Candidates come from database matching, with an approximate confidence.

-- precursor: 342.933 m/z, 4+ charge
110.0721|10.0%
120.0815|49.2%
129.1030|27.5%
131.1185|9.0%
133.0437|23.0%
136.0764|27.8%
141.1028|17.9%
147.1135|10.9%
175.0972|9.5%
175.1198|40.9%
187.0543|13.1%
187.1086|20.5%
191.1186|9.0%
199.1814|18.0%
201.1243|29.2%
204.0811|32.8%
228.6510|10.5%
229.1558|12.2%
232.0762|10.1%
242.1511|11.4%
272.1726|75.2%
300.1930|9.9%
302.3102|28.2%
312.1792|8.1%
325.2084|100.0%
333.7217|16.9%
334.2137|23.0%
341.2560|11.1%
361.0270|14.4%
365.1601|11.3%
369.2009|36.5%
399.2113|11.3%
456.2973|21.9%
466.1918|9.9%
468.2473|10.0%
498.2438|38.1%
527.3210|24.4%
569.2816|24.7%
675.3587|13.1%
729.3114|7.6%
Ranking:
1. KLVDALC(cam)AEGHR (confidence 99%)
Modified residues: carbamidomethylation on C7
Theoretical neutral mass: 1367.6980 Da
Bond coverage: 8 of 11
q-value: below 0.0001
From protein: dTMP kinase (DTYMK, F1MJB1)
Peak annotations:
110.0721|10.0% "immonium H"
120.0815|49.2% "n/a"
129.1030|27.5% "n/a"
131.1185|9.0% "n/a"
133.0437|23.0% "immonium C(cam)"
136.0764|27.8% "n/a"
141.1028|17.9% "n/a"
147.1135|10.9% "n/a"
175.0972|9.5% "n/a"
175.1198|40.9% "y1"
187.0543|13.1% "n/a"
187.1086|20.5% "n/a"
191.1186|9.0% "n/a"
199.1814|18.0% "n/a"
201.1243|29.2% "n/a"
204.0811|32.8% "n/a"
228.6510|10.5% "n/a"
229.1558|12.2% "n/a"
232.0762|10.1% "n/a"
242.1511|11.4% "n/a"
272.1726|75.2% "n/a"
300.1930|9.9% "n/a"
302.3102|28.2% "n/a"
312.1792|8.1% "y2"
325.2084|100.0% "n/a"
333.7217|16.9% "n/a"
334.2137|23.0% "n/a"
341.2560|11.1% "b3"
361.0270|14.4% "n/a"
365.1601|11.3% "y6++"
369.2009|36.5% "y3"
399.2113|11.3% "n/a"
456.2973|21.9% "n/a"
466.1918|9.9% "n/a"
468.2473|10.0% "n/a"
498.2438|38.1% "y4"
527.3210|24.4% "b5"
569.2816|24.7% "y5"
675.3587|13.1% "n/a"
729.3114|7.6% "y6"

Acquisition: Species: Bos taurus. Sample conditions: material: in vitro matured oocytes (pool of 200). The digest was prepared with trypsin. Spectra from Q Exactive.